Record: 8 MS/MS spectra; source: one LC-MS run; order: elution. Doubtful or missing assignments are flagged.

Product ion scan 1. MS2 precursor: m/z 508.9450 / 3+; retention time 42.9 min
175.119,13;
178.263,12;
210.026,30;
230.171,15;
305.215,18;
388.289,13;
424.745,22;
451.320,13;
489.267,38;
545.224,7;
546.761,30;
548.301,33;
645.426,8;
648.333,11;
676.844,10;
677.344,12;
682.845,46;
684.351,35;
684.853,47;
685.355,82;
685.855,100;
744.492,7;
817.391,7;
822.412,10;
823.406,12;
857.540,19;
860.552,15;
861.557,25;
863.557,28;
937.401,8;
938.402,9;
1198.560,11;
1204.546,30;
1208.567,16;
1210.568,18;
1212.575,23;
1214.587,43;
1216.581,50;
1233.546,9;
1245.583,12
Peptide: no confident match

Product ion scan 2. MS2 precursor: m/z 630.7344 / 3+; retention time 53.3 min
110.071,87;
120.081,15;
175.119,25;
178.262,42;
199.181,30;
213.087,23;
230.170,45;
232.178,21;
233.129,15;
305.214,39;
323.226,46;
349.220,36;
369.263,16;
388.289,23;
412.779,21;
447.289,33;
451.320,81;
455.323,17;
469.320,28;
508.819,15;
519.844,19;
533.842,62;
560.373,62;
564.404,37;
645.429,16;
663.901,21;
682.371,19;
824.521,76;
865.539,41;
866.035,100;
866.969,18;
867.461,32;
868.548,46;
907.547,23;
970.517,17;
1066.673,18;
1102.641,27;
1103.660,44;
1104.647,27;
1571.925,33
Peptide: (+304.21)-K(+304.21)SIEPYLK(+304.21), very strong, 99%
Matched intensity: 28%
Matched peaks: {"451.320": "y1", "824.521": "y4", "533.842": "b4++", "305.214": "intact tag", "564.404": "y2", "469.320": "b3++", "663.901": "b6++", "412.779": "b2++", "1066.673": "b4", "369.263": "b1++"}

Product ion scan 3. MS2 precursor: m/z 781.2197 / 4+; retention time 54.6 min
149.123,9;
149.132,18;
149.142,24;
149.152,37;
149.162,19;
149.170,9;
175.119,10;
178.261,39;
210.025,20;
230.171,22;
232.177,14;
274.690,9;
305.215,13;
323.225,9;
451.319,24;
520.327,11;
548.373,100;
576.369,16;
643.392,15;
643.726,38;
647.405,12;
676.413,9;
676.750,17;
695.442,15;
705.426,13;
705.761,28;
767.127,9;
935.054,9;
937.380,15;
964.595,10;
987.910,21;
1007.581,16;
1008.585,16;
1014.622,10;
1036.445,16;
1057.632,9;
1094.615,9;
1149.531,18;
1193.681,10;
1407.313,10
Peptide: (+304.21)-K(+304.21)ATEIAASK(+304.21)DVSPSQFPK(+304.21) isolated at M+1, strong, 90%
Matched intensity: 51%
Matched peaks: {"548.373": "y2", "643.726": "b10+++ M+1", "705.761": "b12+++ M+1", "451.319": "y1", "676.750": "b11+++ M+1", "576.369": "b5++", "1008.585": "y6 M+1", "1007.581": "y6", "695.442": "y3", "643.392": "b10+++", "705.426": "b12+++", "305.215": "intact tag", "647.405": "b7++", "1193.681": "y8", "1094.615": "y7", "274.690": "y2++", "676.413": "b11+++", "1057.632": "b12++"}

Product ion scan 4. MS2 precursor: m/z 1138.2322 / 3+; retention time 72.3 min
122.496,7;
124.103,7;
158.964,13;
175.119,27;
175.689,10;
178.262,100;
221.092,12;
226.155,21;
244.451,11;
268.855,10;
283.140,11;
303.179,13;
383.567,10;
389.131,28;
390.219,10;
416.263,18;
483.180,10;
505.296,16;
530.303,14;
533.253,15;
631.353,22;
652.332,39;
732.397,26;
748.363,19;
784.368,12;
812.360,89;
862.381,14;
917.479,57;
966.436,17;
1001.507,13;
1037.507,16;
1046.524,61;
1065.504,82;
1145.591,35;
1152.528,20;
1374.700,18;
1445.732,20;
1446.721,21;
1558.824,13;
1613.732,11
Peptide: (+304.21)-EAM(+15.99)C(+57.02)PGVSGEDSSLLLATQVEGQTTNLQR isolated at M+1, very strong, 99%
Matched intensity: 70%
Matched peaks: {"812.360": "b4", "1065.504": "b7", "1046.524": "y9", "917.479": "y8", "652.332": "b3", "1145.591": "y10", "389.131": "SGED internal", "175.119": "y1", "732.397": "y6", "631.353": "y5", "1152.528": "b8", "1445.732": "y13", "748.363": "b4-CH4SO", "416.263": "y3", "1374.700": "y12", "966.436": "b6", "1037.507": "a7", "505.296": "b2", "530.303": "y4", "1001.507": "b7-CH4SO", "1558.824": "y14", "303.179": "y2", "784.368": "a4"}

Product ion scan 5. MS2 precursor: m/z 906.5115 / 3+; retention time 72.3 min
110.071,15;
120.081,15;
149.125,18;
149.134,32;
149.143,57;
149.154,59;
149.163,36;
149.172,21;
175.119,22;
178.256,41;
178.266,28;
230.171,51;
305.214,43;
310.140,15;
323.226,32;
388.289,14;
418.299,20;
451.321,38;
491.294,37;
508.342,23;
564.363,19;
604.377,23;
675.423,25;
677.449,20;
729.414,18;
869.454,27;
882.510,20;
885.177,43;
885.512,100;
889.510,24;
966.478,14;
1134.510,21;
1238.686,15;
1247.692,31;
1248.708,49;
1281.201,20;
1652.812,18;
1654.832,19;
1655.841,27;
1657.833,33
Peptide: (+304.21)-WLAVDHENVRPDM(+15.99)VLLGK(+304.21) isolated at M+1, moderate, 65%; alternatively (+304.21)-WLAVDH(+15.99)ENVRPDMVLLGK(+304.21) isolated at M+1, very weak, 5%; alternatively (+304.21)-WLAVDHEN(+0.98)VRPDM(+15.99)VLLGK(+304.21), very weak, 5%
Matched peaks, assuming the first: {"305.214": "intact tag", "451.321": "y1", "491.294": "b1", "675.423": "b3", "889.510": "b5", "508.342": "y2", "604.377": "b2", "110.071": "Imm-H"}

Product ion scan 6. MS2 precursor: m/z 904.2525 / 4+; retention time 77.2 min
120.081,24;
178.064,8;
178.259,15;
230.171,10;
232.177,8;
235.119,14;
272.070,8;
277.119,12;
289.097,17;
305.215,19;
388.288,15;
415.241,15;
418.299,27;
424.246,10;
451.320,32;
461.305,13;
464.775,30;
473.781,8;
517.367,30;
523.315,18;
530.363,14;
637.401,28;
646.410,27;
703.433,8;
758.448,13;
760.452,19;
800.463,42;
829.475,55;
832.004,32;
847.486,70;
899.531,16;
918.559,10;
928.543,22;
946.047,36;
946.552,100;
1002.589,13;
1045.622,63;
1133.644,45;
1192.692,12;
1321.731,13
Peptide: (+304.21)-LVEGGSVVFEC(+57.02)QIGGNPK(+304.21)PHVYWK(+304.21) isolated at M+1, very strong, 98%
Matched intensity: 83%
Matched peaks: {"946.552": "b7", "847.486": "b6", "1045.622": "b8", "829.475": "b6-H2O", "1133.644": "y6", "800.463": "y3", "946.047": "y11++", "832.004": "y8++", "451.320": "y1", "517.367": "b2", "637.401": "y2", "646.410": "b3", "418.299": "b1", "120.081": "Imm-F", "928.543": "b7-H2O", "760.452": "b5", "305.215": "intact tag", "289.097": "C(+57.02)Q internal", "899.531": "y4", "235.119": "PH internal", "530.363": "PK(+304.21) internal", "1002.589": "y12++", "1321.731": "b10", "1192.692": "b9", "277.119": "FE internal", "918.559": "a7", "703.433": "b4"}

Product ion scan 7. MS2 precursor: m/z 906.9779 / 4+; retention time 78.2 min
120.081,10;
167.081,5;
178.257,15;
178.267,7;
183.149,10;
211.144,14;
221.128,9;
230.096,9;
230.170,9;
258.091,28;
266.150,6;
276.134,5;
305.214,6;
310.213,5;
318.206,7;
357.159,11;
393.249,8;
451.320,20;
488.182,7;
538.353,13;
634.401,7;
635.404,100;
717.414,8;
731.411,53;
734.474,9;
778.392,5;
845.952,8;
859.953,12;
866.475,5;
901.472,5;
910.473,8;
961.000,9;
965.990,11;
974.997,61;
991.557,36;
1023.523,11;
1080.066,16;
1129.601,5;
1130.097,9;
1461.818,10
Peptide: (+304.21)-SVLRPSQFGGQPC(+57.02)TEPLVTFQPC(+57.02)VPSK(+304.21), strong, 90%
Matched intensity: 83%
Matched peaks: {"635.404": "y3", "974.997": "b15++", "731.411": "b11++", "991.557": "y6", "258.091": "PC(+57.02) internal", "451.320": "y1", "1080.066": "b17++", "211.144": "PL internal", "538.353": "y2", "859.953": "b13++", "1023.523": "b16++", "965.990": "b15-H2O++", "357.159": "PC(+57.02)V internal", "1461.818": "b11", "120.081": "Imm-F", "183.149": "PL-CO internal", "734.474": "y4", "1130.097": "b18++ M+1", "230.096": "PC(+57.02)-CO internal", "910.473": "b14++", "318.206": "y3++", "488.182": "PC(+57.02)TE internal", "305.214": "intact tag", "310.213": "PLV internal", "1129.601": "b18++", "276.134": "QF internal", "901.472": "b14-H2O++"}

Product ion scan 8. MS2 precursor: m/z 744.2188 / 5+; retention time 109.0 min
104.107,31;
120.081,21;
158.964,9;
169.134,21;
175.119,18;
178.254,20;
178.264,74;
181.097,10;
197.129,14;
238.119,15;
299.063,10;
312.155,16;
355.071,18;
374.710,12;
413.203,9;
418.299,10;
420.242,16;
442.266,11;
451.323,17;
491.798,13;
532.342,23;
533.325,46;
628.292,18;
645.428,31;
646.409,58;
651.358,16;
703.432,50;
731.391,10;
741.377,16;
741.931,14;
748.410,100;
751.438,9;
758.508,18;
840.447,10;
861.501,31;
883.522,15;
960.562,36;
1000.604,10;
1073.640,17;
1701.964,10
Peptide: (+304.21)-DLLGPTVSLTQAAFTPVPVDTSQIVLPPHLER isolated at M+1, moderate, 80%; alternatively (+304.21)-DLLGPTVSLTQ(+0.98)AAFTPVPVDTSQIVLPPHLER, very weak, 5%
Either deamidation, or the instrument picked a heavier isotope.
Matched peaks, assuming the first: {"748.410": "y6", "646.409": "b3", "703.432": "b4", "533.325": "b2", "960.562": "y8", "861.501": "y7", "120.081": "Imm-F", "169.134": "PV-CO internal", "628.292": "PVDTSQ internal", "175.119": "y1", "1073.640": "y9", "420.242": "b1", "651.358": "y5", "312.155": "PVD internal", "883.522": "b6-H2O", "197.129": "PV internal", "374.710": "y6++", "1000.604": "b7", "731.391": "y6-NH3", "413.203": "PVDT internal"}

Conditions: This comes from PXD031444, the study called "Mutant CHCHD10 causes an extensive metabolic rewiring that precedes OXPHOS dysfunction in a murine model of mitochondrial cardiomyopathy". Source species: Mus musculus. Experimental condition: material: heart. Proteins were cut into peptides with trypsin. Run on Orbitrap Fusion Lumos, fragmented with HCD.